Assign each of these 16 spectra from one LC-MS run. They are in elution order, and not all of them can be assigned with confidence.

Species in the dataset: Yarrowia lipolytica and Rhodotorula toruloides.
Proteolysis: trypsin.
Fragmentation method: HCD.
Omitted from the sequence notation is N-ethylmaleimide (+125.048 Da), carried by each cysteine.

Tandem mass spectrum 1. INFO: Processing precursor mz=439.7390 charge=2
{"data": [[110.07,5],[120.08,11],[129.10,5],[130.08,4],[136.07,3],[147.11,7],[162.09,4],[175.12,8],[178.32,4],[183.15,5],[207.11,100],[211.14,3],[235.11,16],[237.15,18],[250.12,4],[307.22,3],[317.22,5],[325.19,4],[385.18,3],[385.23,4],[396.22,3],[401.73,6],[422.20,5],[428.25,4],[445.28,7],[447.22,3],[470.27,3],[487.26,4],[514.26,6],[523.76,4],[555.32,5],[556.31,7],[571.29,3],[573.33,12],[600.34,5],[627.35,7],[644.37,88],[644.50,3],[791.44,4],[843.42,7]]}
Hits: {"SFAQQGIK": "98%"}
Precursor neutral mass: 877.463 Da
Fragment ions:
- Imm-F, 120.08
- y(1)-18, 129.10
- y(1)-17, 130.08
- y(1), 147.11
- a(2), 207.11
- b(2), 235.11
- y(3), 317.22
- AQQG internal, 385.18
- y(7)^2+, 396.22
- y(4)-17, 428.25
- y(4), 445.28
- y(5)-17, 556.31
- y(5), 573.33
- y(6)-17, 627.35
- y(6), 644.37
- y(7), 791.44

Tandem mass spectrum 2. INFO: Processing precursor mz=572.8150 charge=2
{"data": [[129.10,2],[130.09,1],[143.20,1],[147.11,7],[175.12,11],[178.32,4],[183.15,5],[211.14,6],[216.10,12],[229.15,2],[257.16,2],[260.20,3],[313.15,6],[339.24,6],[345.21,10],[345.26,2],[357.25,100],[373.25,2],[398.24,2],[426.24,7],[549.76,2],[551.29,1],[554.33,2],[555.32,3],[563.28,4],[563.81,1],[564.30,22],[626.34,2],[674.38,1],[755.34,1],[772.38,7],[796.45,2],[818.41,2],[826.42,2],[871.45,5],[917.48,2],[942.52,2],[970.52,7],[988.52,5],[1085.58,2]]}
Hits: {"RAVGQMEVVR": "95%"}
Precursor neutral mass: 1143.615 Da
Fragment ions:
- y(1), 175.12
- y(2)-17, 257.16
- y(3), 373.25
- parent-18^2+, 563.81
- parent-17^2+, 564.30
- b(7), 772.38
- y(7), 818.41
- b(8), 871.45
- y(8), 917.48
- a(9), 942.52
- b(9), 970.52
- y(9), 988.52

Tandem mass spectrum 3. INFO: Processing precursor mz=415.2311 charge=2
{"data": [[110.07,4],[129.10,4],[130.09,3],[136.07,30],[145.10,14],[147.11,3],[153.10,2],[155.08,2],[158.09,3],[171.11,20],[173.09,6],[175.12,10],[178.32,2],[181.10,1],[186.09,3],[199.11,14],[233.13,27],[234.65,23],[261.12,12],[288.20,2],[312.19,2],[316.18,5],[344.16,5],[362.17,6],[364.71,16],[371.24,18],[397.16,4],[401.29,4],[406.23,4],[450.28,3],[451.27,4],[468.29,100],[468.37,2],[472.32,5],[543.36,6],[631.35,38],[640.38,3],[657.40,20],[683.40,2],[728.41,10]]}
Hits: {"TPYPPVR": "85%"}
Precursor neutral mass: 828.448 Da
Fragment ions:
- Imm-Y, 136.07
- y(1)-17, 158.09
- a(2), 171.11
- y(1), 175.12
- b(2)-18, 181.10
- b(2), 199.11
- PY-28 internal, 233.13
- y(4)^2+, 234.65
- PY internal, 261.12
- y(5)^2+, 316.18
- b(3)-18, 344.16
- b(3), 362.17
- y(6)^2+, 364.71
- y(3), 371.24
- parent-18^2+, 406.23
- y(4)-18, 450.28
- y(4)-17, 451.27
- y(4), 468.29
- y(5), 631.35
- y(6), 728.41

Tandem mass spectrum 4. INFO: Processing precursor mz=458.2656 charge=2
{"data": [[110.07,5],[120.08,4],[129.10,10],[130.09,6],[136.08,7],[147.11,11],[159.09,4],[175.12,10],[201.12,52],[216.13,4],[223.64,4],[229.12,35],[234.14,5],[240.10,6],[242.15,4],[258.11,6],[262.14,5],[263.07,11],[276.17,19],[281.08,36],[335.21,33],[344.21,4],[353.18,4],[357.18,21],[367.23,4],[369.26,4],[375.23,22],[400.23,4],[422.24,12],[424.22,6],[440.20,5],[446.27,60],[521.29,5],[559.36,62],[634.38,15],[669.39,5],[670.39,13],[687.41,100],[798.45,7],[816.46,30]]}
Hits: {"VEQLAVTR": "99%"}
Precursor neutral mass: 914.517 Da
Fragment ions:
- y(1), 175.12
- a(2), 201.12
- y(4)^2+, 223.64
- b(2), 229.12
- EQ-18 internal, 240.10
- QL internal, 242.15
- EQ internal, 258.11
- y(2), 276.17
- y(6)-18^2+, 335.21
- y(6)^2+, 344.21
- b(3), 357.18
- y(3), 375.23
- y(4), 446.27
- y(5), 559.36
- y(6)-17, 670.39
- y(6), 687.41
- y(7)-18, 798.45
- y(7), 816.46

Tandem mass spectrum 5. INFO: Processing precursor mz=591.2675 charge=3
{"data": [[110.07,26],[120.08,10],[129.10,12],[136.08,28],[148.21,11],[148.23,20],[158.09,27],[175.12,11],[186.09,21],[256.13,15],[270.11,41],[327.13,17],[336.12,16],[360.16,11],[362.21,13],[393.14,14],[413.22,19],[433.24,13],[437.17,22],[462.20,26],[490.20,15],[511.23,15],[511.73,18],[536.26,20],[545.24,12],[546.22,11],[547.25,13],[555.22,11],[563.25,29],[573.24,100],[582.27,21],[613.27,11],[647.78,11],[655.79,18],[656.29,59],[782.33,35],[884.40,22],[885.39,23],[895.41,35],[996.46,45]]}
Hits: no confident match
Precursor neutral mass: 1770.781 Da

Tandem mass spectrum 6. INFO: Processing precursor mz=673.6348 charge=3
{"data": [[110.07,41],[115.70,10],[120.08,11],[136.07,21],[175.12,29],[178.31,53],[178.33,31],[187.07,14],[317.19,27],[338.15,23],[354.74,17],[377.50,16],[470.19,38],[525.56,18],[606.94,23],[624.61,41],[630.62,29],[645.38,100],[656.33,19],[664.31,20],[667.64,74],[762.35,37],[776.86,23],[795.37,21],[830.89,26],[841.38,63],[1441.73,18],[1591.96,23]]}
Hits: not identified
Precursor neutral mass: 2017.883 Da

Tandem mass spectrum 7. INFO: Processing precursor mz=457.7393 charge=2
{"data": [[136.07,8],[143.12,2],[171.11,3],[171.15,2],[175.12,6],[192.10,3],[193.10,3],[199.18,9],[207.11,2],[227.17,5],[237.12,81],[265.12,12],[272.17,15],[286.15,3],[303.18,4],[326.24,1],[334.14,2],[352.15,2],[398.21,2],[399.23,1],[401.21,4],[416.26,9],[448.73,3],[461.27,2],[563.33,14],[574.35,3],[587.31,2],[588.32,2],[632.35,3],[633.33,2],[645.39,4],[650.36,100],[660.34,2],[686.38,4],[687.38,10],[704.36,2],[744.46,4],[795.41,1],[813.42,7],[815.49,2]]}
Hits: {"TYSFLQR": "95%"}
Precursor neutral mass: 913.464 Da
Fragment ions:
- Imm-Y, 136.07
- y(1), 175.12
- a(2), 237.12
- b(2), 265.12
- y(2)-17, 286.15
- y(2), 303.18
- b(3)-18, 334.14
- b(3), 352.15
- y(6)-18^2+, 398.21
- y(3)-17, 399.23
- y(3), 416.26
- parent-18^2+, 448.73
- y(4), 563.33
- y(5)-18, 632.35
- y(5)-17, 633.33
- y(5), 650.36
- y(6)-18, 795.41
- y(6), 813.42

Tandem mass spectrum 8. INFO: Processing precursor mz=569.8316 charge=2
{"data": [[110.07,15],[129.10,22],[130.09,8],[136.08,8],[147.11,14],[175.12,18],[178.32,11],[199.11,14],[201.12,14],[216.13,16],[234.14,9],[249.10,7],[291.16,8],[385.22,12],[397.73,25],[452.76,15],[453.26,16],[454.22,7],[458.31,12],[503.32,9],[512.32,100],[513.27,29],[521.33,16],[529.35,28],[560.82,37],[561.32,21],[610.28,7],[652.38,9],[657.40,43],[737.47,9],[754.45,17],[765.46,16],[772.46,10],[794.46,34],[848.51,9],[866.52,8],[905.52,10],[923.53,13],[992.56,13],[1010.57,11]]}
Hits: none found
Precursor neutral mass: 1137.649 Da

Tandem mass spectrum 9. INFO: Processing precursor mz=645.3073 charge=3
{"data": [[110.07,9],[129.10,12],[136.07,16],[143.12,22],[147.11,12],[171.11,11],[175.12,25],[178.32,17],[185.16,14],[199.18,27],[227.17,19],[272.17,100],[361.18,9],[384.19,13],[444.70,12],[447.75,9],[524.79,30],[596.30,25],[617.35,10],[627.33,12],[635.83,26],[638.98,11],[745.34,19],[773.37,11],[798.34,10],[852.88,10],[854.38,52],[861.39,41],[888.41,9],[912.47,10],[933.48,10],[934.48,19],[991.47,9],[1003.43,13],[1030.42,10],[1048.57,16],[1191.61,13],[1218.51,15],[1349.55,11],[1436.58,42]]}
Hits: no confident match
Precursor neutral mass: 1932.900 Da

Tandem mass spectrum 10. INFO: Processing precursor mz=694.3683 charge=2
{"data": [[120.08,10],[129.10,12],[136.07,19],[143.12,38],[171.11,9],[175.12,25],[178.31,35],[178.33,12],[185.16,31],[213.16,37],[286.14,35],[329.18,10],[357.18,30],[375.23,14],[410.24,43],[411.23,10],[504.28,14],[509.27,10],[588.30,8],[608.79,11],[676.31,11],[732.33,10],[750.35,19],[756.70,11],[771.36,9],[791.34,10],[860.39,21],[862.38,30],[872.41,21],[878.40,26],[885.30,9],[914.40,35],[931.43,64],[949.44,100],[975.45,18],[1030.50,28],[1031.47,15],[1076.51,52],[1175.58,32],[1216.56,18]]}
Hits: {"VLVTLAEEEGAEK": "90%"}
Precursor neutral mass: 1386.722 Da
Fragment ions:
- y(1)-18, 129.10
- a(2), 185.16
- b(2), 213.16
- y(3)-18, 329.18
- y(11)^2+, 588.30
- y(7), 791.34
- y(8), 862.38
- y(9), 975.45
- y(10), 1076.51
- y(11), 1175.58

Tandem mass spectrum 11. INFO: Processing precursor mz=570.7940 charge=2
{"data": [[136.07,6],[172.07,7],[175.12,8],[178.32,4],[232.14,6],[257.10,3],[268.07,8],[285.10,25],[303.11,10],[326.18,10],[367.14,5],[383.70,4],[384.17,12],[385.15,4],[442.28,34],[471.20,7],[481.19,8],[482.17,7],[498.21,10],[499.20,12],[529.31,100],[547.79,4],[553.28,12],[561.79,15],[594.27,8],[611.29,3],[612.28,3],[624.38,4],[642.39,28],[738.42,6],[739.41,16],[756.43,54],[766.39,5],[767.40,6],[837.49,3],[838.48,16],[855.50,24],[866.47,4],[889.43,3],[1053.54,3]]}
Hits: unidentified
Precursor neutral mass: 1139.573 Da

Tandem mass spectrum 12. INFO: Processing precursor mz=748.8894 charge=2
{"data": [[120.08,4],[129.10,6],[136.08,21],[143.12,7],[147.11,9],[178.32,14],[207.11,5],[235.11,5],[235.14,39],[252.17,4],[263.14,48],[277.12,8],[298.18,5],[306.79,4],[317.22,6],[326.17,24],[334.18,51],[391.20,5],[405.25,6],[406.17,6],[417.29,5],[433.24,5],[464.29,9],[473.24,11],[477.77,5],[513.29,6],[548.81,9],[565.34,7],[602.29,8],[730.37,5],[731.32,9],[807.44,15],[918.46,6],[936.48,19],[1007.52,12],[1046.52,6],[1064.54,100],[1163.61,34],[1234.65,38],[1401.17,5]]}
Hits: unidentified
Precursor neutral mass: 1495.764 Da

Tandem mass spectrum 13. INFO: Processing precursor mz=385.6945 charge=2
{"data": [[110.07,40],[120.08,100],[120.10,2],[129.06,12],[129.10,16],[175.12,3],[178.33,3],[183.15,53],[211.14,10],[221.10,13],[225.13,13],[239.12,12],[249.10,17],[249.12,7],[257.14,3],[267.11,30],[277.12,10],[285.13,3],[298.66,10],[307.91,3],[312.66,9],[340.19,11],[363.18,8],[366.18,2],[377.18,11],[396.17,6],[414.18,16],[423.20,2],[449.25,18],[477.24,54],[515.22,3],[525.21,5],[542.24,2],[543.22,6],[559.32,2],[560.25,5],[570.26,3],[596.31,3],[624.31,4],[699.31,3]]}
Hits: unassigned
Precursor neutral mass: 769.374 Da

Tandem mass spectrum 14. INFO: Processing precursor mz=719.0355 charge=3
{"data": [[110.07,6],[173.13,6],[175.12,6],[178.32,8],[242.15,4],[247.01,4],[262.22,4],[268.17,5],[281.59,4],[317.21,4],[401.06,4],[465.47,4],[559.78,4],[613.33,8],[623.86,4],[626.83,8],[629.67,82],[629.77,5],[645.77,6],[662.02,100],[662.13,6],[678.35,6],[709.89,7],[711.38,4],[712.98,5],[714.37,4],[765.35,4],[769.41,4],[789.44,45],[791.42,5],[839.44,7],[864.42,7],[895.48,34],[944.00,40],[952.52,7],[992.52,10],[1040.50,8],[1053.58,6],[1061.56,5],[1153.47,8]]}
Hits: {"GNPPPDPAIVSSTRPMLYSR": "90%"}
Protein: Uncharacterized protein (FGENESH: predicted gene_3.182, A0A0K3CBF9)
Taxon: Rhodotorula toruloides
Precursor neutral mass: 2154.085 Da
Fragment ions:
- y(1), 175.12
- y(17)^3+, 629.67
- y(18)^3+, 662.02
- y(14)^2+, 789.44
- y(16)^2+, 895.48
- y(17)^2+, 944.00
- y(18)^2+, 992.52

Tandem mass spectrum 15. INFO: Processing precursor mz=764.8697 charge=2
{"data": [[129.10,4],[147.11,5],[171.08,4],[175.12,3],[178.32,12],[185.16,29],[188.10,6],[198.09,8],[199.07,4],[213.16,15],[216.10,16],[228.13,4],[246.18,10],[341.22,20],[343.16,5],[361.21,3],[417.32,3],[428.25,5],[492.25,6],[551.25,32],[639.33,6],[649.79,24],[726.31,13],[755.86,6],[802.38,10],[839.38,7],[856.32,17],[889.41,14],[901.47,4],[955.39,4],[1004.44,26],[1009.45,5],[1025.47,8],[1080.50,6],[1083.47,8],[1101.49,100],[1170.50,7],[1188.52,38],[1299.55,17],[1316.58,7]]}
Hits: unknown
Precursor neutral mass: 1527.725 Da

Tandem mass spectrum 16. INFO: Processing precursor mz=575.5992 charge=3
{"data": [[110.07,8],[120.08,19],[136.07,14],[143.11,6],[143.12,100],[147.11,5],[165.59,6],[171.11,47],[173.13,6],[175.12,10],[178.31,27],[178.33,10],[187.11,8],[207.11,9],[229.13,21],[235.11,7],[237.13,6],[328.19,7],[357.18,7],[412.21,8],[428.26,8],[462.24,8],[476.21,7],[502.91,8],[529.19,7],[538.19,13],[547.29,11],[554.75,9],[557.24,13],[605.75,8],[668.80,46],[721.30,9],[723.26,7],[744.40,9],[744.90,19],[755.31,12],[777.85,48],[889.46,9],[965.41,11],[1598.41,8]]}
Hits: none found
Precursor neutral mass: 1723.776 Da